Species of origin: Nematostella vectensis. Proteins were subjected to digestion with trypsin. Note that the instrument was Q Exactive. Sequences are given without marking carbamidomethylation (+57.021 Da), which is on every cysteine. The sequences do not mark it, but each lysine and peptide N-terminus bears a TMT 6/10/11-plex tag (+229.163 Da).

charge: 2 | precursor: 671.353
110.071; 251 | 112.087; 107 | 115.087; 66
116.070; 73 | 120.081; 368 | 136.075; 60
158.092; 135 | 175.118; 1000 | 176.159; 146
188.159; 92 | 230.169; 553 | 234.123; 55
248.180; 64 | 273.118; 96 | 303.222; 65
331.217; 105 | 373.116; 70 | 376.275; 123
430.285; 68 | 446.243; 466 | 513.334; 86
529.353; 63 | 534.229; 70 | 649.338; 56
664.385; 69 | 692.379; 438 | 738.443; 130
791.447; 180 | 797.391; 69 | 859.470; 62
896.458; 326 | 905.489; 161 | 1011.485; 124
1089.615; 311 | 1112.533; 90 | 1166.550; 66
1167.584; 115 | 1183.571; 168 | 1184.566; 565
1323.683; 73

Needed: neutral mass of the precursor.
1340.691 Da; that is (m/z − 1.00728) times 2.

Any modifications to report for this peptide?
Modifications to report: none.

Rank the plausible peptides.
1. TDVFVNFDR: 99%

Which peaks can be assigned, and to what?
y1 175.118, tag ion 230.169, b2 446.243, b4 692.379, imm F 120.081, y7 896.458, b5 791.447, b6 905.489, y1-NH3 158.092, y8 1011.485, b8 1167.584, imm R-NH3 112.087, b1 331.217, y2-NH3 273.118, y4-NH3 534.229, a4 664.385, y6 797.391, a1 303.222

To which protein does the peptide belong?
Transcription termination factor 3, mitochondrial (NEMVEDRAFT_v1g237922, A7RFS4), residues 338 to 346.

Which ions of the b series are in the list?
b1, b2, b4, b5, b6 and b8.